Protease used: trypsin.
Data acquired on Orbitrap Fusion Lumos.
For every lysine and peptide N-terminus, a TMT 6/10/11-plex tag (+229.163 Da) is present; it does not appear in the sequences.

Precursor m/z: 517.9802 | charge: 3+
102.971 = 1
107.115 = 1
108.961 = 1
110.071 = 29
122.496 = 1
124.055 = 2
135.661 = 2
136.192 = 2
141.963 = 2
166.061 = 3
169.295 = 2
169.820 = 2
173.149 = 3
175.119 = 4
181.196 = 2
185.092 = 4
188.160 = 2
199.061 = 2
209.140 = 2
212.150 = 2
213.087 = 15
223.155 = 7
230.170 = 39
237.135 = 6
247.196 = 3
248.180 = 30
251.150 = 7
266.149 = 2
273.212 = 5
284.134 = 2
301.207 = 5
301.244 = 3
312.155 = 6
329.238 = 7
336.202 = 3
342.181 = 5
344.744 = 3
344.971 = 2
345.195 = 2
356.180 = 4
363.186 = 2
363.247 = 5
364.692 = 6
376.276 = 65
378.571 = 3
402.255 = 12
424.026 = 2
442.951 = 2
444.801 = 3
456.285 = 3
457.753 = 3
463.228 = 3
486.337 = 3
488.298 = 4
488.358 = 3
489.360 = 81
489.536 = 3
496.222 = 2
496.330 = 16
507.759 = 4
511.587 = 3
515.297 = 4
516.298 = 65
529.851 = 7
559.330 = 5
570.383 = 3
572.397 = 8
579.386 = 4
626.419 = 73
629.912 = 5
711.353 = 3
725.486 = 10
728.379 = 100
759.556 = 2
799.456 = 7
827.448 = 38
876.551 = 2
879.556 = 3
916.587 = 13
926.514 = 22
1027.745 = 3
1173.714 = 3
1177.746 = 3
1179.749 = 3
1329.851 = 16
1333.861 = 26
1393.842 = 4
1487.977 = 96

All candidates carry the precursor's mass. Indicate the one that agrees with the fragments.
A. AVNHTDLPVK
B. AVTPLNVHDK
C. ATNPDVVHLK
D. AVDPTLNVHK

ATNPDVVHLK, option C. b and y ions matched in the spectrum: 3 for A, 2 for B, 11 for C and 3 for D.

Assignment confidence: 0.99
Annotation:
| m/z | ion |
|---|---|
| 110.071 | imm. H |
| 185.092 | int PD-CO |
| 209.140 | int VH-CO |
| 213.087 | int PD |
| 223.155 | int HL-CO |
| 230.170 | intact tag |
| 237.135 | int VH |
| 251.150 | int HL |
| 273.212 | a1 |
| 301.207 | b1 |
| 312.155 | int PDV |
| 336.202 | int VVH |
| 363.247 | y4^2 |
| 376.276 | y1 |
| 402.255 | b2 |
| 488.298 | a3 |
| 489.360 | y2 |
| 516.298 | b3 |
| 626.419 | y3 |
| 711.353 | b5-NH3 |
| 725.486 | y4 |
| 728.379 | b5 |
| 799.456 | a6 |
| 827.448 | b6 |
| 926.514 | b7 |